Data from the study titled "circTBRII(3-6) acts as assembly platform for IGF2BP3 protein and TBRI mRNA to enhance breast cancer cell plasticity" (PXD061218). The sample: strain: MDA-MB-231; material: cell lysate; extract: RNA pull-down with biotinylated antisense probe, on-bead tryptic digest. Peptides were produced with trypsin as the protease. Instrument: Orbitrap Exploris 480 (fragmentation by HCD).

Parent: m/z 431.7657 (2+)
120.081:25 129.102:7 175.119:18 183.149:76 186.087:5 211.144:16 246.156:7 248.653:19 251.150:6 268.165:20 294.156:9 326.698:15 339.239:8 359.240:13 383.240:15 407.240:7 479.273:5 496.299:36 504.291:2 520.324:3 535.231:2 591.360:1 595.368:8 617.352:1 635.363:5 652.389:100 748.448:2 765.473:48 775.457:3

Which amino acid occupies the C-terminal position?
Arginine, symbol R.

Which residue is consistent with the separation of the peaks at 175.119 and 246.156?
Here the gap is 71.037, a match for alanine (A) with its residue mass of 71.037.

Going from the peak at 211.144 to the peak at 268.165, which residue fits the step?
Measured gap 57.021 versus residue mass 57.021: a match to glycine (G).

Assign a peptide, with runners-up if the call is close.
PLGVHLAR
ID confidence: 0.99
Other contenders: none found

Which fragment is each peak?
y6	652.389
a2	183.149
y7	765.473
y4	496.299
b3	268.165
y4++	248.653
y1	175.119
b2	211.144
y7++	383.240
y6++	326.698
y3	359.240
GVH internal	294.156
y5	595.368
y2	246.156
LGVH internal	407.240
HL internal	251.150
y4-NH3	479.273
y6-NH3	635.363
y7-NH3	748.448
b5	504.291

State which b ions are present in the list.
b2, b3 and b5.

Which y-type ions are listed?
y1, y2, y3, y4, y5, y6 and y7.

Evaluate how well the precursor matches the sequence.
Theory gives m/z 431.7665; the error is then -1.9 ppm.

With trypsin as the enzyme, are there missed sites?
Zero missed sites.